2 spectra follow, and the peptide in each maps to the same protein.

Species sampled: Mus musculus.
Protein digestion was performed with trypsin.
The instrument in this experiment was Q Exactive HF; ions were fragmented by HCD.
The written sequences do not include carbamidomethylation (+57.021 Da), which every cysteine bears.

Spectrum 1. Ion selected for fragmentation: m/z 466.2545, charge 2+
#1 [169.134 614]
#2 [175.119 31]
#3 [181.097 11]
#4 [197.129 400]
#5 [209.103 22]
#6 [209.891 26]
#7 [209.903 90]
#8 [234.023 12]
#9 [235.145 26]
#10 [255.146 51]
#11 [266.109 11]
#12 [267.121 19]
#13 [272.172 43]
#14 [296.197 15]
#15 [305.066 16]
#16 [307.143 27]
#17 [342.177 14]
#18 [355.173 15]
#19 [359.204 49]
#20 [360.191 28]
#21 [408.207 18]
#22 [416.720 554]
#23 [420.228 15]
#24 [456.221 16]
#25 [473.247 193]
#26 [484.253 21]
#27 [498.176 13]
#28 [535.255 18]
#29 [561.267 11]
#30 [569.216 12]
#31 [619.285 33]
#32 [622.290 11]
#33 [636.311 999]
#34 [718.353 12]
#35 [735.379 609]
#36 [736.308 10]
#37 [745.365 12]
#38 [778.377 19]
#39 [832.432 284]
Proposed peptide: VPVYNSPR, probability 99%
Interpreted peaks: 175.12 = y1 | 272.17 = y2 | 359.20 = y3 | 473.25 = y4 | 636.31 = y5 | 735.38 = y6 | 832.43 = y7 | 416.72 = y7++ | 197.13 = b2 | 296.20 = b3 | 255.15 = y2-NH3 | 342.18 = y3-NH3 | 456.22 = y4-NH3 | 619.29 = y5-NH3 | 718.35 = y6-NH3 | 408.21 = y7-NH3++ | 169.13 = a2 | 360.19 = internal PVY | 561.27 = internal PVYNS

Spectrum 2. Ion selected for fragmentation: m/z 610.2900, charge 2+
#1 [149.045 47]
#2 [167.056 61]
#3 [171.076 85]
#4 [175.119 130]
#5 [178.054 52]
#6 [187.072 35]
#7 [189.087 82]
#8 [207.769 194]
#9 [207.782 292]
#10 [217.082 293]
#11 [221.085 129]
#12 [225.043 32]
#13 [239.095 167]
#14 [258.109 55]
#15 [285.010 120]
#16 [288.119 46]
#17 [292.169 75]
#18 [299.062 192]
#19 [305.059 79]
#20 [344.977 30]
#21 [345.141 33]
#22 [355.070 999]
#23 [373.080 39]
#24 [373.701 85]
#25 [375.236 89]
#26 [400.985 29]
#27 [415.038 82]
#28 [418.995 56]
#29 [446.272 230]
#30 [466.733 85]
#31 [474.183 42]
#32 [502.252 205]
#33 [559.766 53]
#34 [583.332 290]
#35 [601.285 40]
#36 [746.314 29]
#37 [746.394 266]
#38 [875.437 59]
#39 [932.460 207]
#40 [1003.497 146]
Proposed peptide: TDAGEYHATVR, probability 99%
Interpreted peaks: 175.12 = y1 | 375.24 = y3 | 446.27 = y4 | 583.33 = y5 | 292.17 = y5++ | 746.39 = y6 | 373.70 = y6++ | 875.44 = y7 | 932.46 = y8 | 466.73 = y8++ | 1003.50 = y9 | 502.25 = y9++ | 559.77 = y10++ | 217.08 = b2 | 288.12 = b3 | 345.14 = b4 | 474.18 = b5 | 189.09 = a2 | 601.29 = parent-H2O++ | 187.07 = internal DA | 258.11 = internal AGE

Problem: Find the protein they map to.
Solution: Lymphocyte activation gene 3 protein (Lag3, Q61790).

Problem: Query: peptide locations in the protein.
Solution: TDAGEYHATVR (138-148), VPVYNSPR (205-212).

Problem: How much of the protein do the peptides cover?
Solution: Covered: 19 of 521 residues = 4%.